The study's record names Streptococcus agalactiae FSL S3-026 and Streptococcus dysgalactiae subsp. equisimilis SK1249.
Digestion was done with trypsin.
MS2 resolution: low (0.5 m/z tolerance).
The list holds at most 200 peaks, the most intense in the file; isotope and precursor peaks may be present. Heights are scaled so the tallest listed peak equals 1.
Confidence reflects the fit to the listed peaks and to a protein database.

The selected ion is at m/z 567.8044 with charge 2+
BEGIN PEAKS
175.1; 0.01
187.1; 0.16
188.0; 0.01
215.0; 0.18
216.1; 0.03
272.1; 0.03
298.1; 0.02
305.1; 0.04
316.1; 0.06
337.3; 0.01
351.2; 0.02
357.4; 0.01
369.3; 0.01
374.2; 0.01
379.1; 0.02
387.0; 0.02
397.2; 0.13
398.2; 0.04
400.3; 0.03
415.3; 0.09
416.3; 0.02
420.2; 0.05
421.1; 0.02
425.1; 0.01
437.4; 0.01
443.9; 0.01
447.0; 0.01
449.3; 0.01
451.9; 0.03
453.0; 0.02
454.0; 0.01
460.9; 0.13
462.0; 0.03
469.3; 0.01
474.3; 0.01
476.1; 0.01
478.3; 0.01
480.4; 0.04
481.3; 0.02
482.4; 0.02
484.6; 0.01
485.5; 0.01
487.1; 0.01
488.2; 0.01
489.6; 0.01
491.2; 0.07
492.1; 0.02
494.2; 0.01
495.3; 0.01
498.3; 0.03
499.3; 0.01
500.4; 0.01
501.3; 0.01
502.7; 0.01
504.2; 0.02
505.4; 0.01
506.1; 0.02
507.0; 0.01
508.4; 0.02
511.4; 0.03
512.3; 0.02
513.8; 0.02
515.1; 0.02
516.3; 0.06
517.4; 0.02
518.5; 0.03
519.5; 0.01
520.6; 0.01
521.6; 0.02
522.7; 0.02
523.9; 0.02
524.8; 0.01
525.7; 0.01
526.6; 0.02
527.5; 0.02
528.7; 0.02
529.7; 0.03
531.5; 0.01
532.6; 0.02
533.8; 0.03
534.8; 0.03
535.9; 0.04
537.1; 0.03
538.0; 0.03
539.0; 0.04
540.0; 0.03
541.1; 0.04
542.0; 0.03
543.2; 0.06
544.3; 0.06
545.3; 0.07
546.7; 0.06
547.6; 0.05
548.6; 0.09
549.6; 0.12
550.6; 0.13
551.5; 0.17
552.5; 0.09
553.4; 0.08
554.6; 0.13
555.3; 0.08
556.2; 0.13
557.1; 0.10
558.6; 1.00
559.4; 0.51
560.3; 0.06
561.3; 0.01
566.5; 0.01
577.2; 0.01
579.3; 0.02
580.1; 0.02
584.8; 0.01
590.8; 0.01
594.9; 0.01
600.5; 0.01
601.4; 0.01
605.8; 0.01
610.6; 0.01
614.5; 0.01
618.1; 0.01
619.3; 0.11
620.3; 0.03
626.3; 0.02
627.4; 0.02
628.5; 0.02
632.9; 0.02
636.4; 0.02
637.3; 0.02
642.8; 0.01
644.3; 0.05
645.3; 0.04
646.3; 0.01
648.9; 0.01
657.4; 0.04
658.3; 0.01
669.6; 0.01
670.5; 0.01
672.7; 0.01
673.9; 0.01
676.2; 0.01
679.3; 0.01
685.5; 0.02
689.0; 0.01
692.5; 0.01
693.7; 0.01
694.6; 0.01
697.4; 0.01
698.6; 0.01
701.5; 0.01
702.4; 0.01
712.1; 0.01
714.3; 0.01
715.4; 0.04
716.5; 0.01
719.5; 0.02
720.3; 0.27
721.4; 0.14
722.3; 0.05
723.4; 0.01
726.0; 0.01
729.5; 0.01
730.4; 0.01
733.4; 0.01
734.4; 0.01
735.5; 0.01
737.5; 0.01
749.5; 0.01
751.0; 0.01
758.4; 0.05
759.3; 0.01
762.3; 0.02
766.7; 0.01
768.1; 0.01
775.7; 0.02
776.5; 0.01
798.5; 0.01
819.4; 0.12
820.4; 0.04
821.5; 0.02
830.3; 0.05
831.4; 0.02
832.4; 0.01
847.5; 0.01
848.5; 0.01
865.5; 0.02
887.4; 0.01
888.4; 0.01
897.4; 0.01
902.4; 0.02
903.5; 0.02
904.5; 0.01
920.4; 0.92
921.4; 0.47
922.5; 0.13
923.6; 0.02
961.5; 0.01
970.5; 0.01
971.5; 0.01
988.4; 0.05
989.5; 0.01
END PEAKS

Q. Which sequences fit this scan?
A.
#1 ISDVTKNTEK: 99%

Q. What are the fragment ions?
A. 558.6 p-H2O^2+; 720.3 y6; 721.4 y6 iso1; 397.2 b4-H2O; 819.4 y7; 619.3 y5; 415.3 b4; 491.2 y4; 316.1 b3; 516.3 b5; 758.4 b7; 644.3 b6; 988.4 b9; 820.4 y7 iso1; 398.2 b4-H2O iso1; 620.3 y5 iso1; 498.3 b5-H2O; 517.4 b5 iso1; 416.3 b4 iso1; 492.1 y4 iso1; 759.3 b7 iso1; 989.5 b9 iso1; 499.3 b5-H2O iso1

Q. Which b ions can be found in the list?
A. b3, b4, b5, b6, b7 and b9.

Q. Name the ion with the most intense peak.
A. The annotation at m/z 558.6 is p-H2O^2+, which stands for the whole peptide after loss of water.